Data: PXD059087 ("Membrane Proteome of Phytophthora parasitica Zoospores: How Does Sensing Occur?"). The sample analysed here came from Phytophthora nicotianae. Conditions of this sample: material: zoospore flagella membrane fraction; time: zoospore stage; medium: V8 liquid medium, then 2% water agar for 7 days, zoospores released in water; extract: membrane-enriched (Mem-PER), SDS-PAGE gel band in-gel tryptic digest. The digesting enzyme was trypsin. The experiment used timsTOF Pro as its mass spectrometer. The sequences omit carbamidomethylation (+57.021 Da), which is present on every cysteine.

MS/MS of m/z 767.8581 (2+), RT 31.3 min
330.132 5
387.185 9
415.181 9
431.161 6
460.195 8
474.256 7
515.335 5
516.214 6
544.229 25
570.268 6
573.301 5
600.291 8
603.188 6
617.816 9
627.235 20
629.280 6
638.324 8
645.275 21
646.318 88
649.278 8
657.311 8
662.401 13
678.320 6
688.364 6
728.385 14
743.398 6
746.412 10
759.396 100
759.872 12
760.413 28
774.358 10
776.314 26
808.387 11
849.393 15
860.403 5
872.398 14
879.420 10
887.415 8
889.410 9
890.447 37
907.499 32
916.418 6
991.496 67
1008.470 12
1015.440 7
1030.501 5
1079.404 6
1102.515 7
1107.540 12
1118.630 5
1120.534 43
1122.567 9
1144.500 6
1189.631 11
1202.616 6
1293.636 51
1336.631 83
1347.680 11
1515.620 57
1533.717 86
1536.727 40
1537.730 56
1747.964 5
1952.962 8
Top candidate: ADDLETMLN[Deamidated]GGLER, likely, 75%
Ion assignments: 646.32 y6; 759.40 y7; 890.45 y8; 991.50 y9; 1120.53 y10; 415.18 b4; 544.23 b5; 645.28 b6; 776.31 b7; 889.41 b8; 629.28 y6-NH3; 1102.52 y10-H2O